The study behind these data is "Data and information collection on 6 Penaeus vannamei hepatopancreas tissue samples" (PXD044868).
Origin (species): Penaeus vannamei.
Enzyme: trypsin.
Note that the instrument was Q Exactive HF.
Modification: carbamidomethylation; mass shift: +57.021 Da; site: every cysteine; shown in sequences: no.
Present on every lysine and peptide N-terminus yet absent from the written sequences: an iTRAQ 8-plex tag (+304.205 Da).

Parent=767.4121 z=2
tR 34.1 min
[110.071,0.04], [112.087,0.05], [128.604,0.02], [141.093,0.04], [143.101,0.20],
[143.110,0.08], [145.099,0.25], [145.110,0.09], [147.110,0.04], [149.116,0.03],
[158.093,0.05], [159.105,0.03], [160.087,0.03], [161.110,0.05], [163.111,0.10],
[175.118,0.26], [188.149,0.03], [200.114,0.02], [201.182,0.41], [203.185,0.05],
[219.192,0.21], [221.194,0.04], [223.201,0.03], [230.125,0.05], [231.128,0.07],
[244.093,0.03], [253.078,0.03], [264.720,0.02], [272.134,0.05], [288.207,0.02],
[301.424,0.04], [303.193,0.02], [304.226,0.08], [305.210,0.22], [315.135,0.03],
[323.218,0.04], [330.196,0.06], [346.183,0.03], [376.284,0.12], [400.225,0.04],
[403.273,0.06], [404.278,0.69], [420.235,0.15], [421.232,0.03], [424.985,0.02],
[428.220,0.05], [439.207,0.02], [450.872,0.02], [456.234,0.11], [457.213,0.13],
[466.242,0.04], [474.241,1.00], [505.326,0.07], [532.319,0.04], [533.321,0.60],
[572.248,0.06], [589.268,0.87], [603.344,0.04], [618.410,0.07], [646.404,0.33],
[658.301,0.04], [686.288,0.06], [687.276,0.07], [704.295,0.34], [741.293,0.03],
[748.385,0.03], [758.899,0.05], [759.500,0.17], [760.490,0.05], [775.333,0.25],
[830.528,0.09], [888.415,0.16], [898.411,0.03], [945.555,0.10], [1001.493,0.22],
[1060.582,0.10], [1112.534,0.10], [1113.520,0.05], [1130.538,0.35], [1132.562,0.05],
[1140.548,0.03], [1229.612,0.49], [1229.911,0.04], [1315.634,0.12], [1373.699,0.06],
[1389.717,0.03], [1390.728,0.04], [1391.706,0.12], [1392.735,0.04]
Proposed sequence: VEIIAN(+0.98)DQGNR
ID confidence: 99%
PTMs: deamidation on N6; Molecular formula: C57[13C]7H108N19[15N]O23; Calculated mass: 1532.8101 Da; Backbone bonds with an ion: 9 of 10; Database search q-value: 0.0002
Explained peaks: {"imm(R-17)": 112.087, "y1-17": 158.093, "y1": 175.118, "internal DQ": 244.093, "y2-17": 272.134, "tag ion": 305.210, "y3": 346.183, "a1": 376.284, "b1": 404.278, "y4-17": 457.213, "y4": 474.241, "a2": 505.326, "b2": 533.321, "y5-17": 572.248, "y5": 589.268, "a3": 618.410, "b3": 646.404, "y6-18": 686.288, "y6-17": 687.276, "y6": 704.295, "p-17^2+": 758.899, "y7": 775.333, "b5": 830.528, "y8": 888.415, "b6": 945.555, "y9": 1001.493, "b7": 1060.582, "y10-18": 1112.534, "y10-17": 1113.520, "y10": 1130.538}